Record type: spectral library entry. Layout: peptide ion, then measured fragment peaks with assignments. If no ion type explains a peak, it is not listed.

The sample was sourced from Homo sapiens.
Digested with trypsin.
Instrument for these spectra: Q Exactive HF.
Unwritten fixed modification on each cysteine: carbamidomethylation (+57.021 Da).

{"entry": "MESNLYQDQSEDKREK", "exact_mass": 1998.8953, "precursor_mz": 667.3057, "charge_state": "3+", "mass": [104.053, 136.076, 202.083, 233.096, 261.091, 276.157, 315.168, 432.260, 560.349, 567.770, 623.287, 675.377, 704.814, 713.336, 769.873, 861.892, 870.408, 891.442, 925.937, 926.421, 1019.513, 1134.526, 1262.582, 1425.676], "height": [92, 23, 70, 100, 68, 13, 23, 24, 57, 20, 19, 11, 14, 53, 40, 20, 53, 42, 19, 12, 21, 40, 14, 12], "annotation": ["imm(M)", "imm(Y)", "int(SN)", "a2+", "b2+", "y2+", "int(SNL)", "y3+", "y4+", "y9++", "y10-NH3++", "y5+", "y11-NH3++", "y11++", "y12++", "y14-NH3++", "y14++", "y7+", "y15-H2O++", "y15-NH3++", "y8+", "y9+", "y10+", "y11+"]}
Confidence in the match: confident, 99%

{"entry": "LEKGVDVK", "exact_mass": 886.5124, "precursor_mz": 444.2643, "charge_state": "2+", "mass": [102.055, 129.102, 130.087, 147.113, 215.139, 228.171, 243.133, 246.181, 272.124, 323.203, 343.196, 378.716, 400.219, 499.288, 517.300, 642.342, 645.393, 756.423, 774.435], "height": [6, 100, 19, 41, 38, 6, 11, 56, 8, 6, 5, 6, 26, 8, 22, 10, 28, 3, 10], "annotation": ["imm(E)", "y1-H2O+", "y1-NH3+", "y1+", "a2+", "y2-H2O+", "b2+", "y2+", "int(GVD)", "y6++", "y3-H2O+", "y7-H2O++", "int(KGVD)", "y5-H2O+", "y5+", "b6+", "y6+", "y7-H2O+", "y7+"]}
Confidence in the match: confident, 99%

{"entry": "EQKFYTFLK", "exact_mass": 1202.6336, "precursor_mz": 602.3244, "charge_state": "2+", "mass": [102.055, 120.081, 129.102, 130.086, 136.075, 147.113, 240.097, 260.197, 394.175, 407.264, 412.186, 473.773, 508.312, 515.260, 528.793, 671.379, 818.445, 946.531], "height": [5, 36, 100, 30, 5, 44, 9, 19, 13, 12, 15, 4, 14, 11, 4, 19, 30, 17], "annotation": ["a1+", "imm(F)", "y1-H2O+", "y1-NH3+", "imm(Y)", "y1+", "b2-H2O+", "y2+", "int(FYT-H2O)", "y3+", "int(FYT)", "y7++", "y4+", "b4-H2O+", "y8-H2O++", "y5+", "y6+", "y7+"]}
Confidence in the match: confident, 99%

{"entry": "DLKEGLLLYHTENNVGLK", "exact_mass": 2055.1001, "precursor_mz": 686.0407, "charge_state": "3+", "mass": [110.072, 129.102, 130.087, 136.076, 147.113, 201.124, 260.198, 284.196, 300.156, 301.128, 317.218, 413.238, 486.255, 497.261, 506.266, 578.796, 587.792, 610.005, 644.365, 700.882, 773.412, 785.932, 841.458, 841.938, 850.456, 874.459, 914.503, 1011.518, 1174.577], "height": [26, 100, 14, 17, 18, 33, 3, 4, 4, 3, 15, 3, 3, 13, 11, 4, 4, 5, 4, 4, 5, 9, 5, 3, 19, 25, 3, 13, 13], "annotation": ["imm(H)", "y1-H2O+", "y1-NH3+", "imm(Y)", "y1+", "a2+", "y2+", "int(GLL)", "int(EGL)", "int(YH)", "y3+", "int(EGLL)", "b4+", "y9-H2O++", "y9++", "y10-H2O++", "y10++", "y16+++", "y6+", "y12++", "y7+", "y14++", "y15-H2O++", "y15-NH3++", "y15++", "y8+", "y16++", "y9+", "y10+"]}
Confidence in the match: confident, 99%

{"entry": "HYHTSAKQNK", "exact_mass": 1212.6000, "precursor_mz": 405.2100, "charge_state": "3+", "mass": [101.071, 110.072, 129.102, 130.086, 136.077, 147.113, 219.598, 261.116, 261.156, 270.120, 273.133, 301.129, 304.632, 371.203, 372.186, 389.216, 420.176, 438.188, 517.307, 588.344, 675.380], "height": [4, 100, 92, 17, 5, 19, 20, 12, 7, 6, 27, 42, 5, 4, 13, 6, 46, 7, 5, 5, 7], "annotation": ["imm(Q)", "imm(H)", "y1-H2O+", "y1-NH3+", "imm(Y)", "y1+", "b3++", "b4-H2O++", "y2+", "b4++", "a2+", "b2+", "b5-H2O++", "y3-H2O+", "y3-NH3+", "y3+", "b3-H2O+", "b3+", "y4+", "y5+", "y6+"]}
Confidence in the match: fairly confident, 90%